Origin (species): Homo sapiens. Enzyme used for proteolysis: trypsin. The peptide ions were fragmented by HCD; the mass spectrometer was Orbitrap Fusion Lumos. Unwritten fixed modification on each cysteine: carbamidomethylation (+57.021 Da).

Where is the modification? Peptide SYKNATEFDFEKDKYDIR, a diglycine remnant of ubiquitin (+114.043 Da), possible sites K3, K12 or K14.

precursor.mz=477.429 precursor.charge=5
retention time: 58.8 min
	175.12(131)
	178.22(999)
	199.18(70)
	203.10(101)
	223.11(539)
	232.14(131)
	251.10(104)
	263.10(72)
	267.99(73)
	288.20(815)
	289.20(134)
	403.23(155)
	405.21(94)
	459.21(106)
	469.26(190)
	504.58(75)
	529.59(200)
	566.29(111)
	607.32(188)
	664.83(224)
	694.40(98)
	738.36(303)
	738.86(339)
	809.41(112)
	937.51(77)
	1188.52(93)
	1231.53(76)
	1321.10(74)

The site that agrees with y7++ at 469.26, y10++ at 664.83 and y11++ at 738.36 is K3 and not K12. The modification must be on K3, not on K14, to fit y7++ at 469.26, y10++ at 664.83 and y11++ at 738.36. Site assignment: K3 (SYK[GG]NATEFDFEKDKYDIR).

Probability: 0.99
Explained peaks:
m/z 175.12: y1
m/z 288.20: y2
m/z 403.23: y3
m/z 566.29: y4
m/z 694.40: y5
m/z 809.41: y6
m/z 405.21: y6++
m/z 937.51: y7
m/z 469.26: y7++
m/z 607.32: y9++
m/z 664.83: y10++
m/z 738.36: y11++
m/z 251.10: b2
m/z 223.11: a2
m/z 263.10: FD internal
m/z 738.86: y11++ isotope